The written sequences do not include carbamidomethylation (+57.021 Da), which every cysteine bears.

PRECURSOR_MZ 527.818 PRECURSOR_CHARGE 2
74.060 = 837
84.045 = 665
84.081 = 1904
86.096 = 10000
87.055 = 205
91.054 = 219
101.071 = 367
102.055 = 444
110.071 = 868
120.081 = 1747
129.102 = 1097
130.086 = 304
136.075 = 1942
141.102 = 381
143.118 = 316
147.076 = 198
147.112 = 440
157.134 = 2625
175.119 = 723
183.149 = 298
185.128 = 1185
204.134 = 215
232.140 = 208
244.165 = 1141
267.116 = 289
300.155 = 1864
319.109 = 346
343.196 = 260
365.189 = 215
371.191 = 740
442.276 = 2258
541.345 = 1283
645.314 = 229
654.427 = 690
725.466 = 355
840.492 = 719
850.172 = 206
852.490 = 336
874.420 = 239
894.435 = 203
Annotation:
y1 +R	175.119
y2 +G	232.140
y4 +PI	442.276
y5 +V	541.345
y6 +L	654.427
b2 +AI	185.128
b3 +D	300.155
y8-18	852.490
a2	157.134
immonium T	74.060
immonium L/I	86.096
Candidates, best first:
1. AIDTLVPIGR, 99%
Modifications: none | Formula: C47H83N13O14 | Calculated mass: 1053.6182 Da | Protein match: ATP synthase (atpA, A2AYV8) | Location: 29-38 | Taxon: Helicobacter pylori | Precursor neutral mass: 1053.621 Da | Order taken from the database: A1-I2, P7-I8

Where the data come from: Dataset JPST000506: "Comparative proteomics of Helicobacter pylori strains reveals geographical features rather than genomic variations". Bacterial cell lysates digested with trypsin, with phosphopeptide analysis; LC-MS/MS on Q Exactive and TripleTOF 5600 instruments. Recorded for this sample: organism: Helicobacter pylori. Proteolysis was carried out with trypsin.